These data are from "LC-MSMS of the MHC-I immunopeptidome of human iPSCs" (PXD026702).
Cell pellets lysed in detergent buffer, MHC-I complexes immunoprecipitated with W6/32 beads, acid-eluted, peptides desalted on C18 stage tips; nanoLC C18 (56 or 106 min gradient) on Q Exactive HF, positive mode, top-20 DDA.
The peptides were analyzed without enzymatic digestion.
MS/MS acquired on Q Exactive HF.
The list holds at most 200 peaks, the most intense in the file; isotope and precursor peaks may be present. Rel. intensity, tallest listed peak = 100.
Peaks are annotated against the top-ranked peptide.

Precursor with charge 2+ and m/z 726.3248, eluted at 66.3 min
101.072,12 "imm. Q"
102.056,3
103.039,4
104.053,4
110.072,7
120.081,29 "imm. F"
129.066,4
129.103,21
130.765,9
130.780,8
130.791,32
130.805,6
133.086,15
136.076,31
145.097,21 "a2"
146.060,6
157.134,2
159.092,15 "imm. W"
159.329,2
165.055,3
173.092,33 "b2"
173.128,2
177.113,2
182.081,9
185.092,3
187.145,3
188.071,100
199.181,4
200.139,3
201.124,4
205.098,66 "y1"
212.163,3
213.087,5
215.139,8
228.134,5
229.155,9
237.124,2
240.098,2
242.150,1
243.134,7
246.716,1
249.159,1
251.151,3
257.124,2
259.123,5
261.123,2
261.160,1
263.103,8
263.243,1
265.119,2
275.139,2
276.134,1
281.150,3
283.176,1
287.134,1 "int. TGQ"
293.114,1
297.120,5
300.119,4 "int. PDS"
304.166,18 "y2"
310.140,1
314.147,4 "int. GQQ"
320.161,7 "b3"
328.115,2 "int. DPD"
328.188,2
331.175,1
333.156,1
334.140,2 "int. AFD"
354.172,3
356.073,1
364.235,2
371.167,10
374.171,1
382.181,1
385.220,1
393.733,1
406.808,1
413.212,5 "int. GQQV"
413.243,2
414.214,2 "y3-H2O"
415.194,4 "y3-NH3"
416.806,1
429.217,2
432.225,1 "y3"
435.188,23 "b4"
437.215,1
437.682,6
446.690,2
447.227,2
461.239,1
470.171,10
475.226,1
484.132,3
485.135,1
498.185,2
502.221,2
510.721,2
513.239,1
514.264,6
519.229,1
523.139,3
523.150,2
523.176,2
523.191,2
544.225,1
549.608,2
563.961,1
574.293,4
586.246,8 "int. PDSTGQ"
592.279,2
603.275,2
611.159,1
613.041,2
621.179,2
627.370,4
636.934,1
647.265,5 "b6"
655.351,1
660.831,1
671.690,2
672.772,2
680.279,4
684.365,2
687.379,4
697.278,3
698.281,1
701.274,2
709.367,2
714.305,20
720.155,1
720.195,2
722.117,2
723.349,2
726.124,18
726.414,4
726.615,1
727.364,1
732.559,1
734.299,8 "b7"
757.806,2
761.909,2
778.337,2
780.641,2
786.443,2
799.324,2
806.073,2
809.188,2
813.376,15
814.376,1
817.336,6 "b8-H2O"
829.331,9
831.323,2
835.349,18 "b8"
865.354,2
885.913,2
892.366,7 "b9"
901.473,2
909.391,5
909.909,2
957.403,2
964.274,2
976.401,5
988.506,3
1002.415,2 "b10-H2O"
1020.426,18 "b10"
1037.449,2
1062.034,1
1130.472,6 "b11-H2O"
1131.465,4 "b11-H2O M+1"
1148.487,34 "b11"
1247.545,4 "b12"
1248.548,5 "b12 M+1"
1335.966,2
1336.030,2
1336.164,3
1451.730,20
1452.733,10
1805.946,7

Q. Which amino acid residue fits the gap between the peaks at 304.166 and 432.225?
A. Observed 128.059, residue mass 128.059, matched to glutamine (Q).

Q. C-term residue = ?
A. Tryptophan, i.e. W.

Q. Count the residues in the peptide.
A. Peptide length = 13 residues.

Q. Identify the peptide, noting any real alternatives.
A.
1) TAFDPDSTGQQVW - 99%

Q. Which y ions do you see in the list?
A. y1, y2 and y3.

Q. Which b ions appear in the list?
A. b2, b3, b4, b6, b7, b8, b9, b10, b11 and b12.